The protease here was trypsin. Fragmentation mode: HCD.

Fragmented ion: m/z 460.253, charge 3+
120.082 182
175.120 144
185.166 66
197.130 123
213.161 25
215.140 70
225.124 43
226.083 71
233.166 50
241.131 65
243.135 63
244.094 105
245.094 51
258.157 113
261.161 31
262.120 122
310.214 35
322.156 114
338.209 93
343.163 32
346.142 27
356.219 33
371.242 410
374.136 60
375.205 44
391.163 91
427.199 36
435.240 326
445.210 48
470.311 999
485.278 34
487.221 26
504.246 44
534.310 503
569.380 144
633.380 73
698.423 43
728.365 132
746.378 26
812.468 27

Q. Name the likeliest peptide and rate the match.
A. ELLFNEVVIM[+15.9949]R (0.99)

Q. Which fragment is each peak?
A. 175.120 y1; 322.156 y2; 435.240 y3; 534.310 y4; 633.380 y5; 243.135 b2; 356.219 b3; 746.378 b6; 258.157 y2-CH4SO; 371.242 y3-CH4SO; 470.311 y4-CH4SO; 569.380 y5-CH4SO; 698.423 y6-CH4SO; 812.468 y7-CH4SO; 225.124 b2-H2O; 338.209 b3-H2O; 485.278 b4-H2O; 728.365 b6-H2O; 215.140 a2; 343.163 internal NEV; 375.205 internal LFN; 391.163 internal FNE; 504.246 internal LFNE; 120.082 Imm-F

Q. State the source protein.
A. Serine/threonine-protein kinase PAK 4 (PAK4, O96013), residues 361 to 371 (not unique: other genes encoding it, 2).

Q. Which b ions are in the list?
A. b2, b3 and b6.

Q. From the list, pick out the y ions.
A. y1, y2, y3, y4 and y5.

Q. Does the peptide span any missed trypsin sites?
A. Zero.